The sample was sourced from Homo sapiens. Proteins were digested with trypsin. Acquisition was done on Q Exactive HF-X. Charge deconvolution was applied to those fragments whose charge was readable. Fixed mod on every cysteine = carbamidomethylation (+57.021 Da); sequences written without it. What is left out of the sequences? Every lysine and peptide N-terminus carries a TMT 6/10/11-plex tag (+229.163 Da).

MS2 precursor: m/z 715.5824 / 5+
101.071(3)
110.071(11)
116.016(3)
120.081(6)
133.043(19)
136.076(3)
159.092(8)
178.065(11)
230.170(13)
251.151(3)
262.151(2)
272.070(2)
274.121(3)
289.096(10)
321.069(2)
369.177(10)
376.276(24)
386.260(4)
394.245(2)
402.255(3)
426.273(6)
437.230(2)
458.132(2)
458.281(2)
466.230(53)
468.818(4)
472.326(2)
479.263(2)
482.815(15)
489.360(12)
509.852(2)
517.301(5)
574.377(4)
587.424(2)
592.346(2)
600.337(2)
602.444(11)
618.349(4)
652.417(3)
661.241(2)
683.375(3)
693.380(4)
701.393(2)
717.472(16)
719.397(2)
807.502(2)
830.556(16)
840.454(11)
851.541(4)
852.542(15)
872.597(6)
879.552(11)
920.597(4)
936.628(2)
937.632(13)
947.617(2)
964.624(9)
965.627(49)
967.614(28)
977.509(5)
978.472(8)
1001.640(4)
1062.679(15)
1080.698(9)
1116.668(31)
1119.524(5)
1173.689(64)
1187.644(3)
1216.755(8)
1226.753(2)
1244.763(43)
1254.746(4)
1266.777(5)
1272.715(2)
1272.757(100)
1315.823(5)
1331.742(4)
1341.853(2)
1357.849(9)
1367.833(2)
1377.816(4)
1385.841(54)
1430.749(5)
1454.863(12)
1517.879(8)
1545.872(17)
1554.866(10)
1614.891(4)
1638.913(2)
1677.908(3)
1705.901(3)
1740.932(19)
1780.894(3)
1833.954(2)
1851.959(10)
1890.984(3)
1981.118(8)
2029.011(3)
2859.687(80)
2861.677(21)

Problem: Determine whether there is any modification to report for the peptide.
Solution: No modification to report.

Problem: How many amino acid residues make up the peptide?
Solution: 24 residues long.

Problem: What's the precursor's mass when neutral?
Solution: In daltons, 3572.876, from (m/z − 1.00728) × 5.

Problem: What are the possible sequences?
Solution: TALKEDGVLCCQGECQWLHLDLIK, 99%

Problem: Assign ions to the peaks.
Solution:
mz,ion
101.071,Q immonium
110.071,H immonium
133.043,C(cam) immonium
159.092,W immonium
230.170,whole tag
251.151,int LH
274.121,int LC
289.096,int CQ
321.069,int CC
376.276,y1
402.255,b2
437.230,int WLH
479.263,int LHLD
489.360,y2
602.444,y3
717.472,y4
830.556,y5
872.597,b4
967.614,y6
1001.640,b5
1062.679,y7-H2O
1080.698,y7
1116.668,b6
1173.689,b7
1244.763,a8
1254.746,b8-H2O
1266.777,y8
1272.757,b8
1357.849,a9
1367.833,b9-H2O
1377.816,y9-NH3
1385.841,b9
1517.879,a10
1545.872,b10
1554.866,y10
1677.908,a11
1705.901,b11
1740.932,y12
1833.954,b12
1851.959,y13-NH3
1890.984,b13
2029.011,y14

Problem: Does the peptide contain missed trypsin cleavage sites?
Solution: Cleavage was missed after K4, for a total of 1.

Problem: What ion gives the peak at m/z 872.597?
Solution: m/z 872.597 is assigned as b4, that is, the first 4 residues (TALK), charge 1+.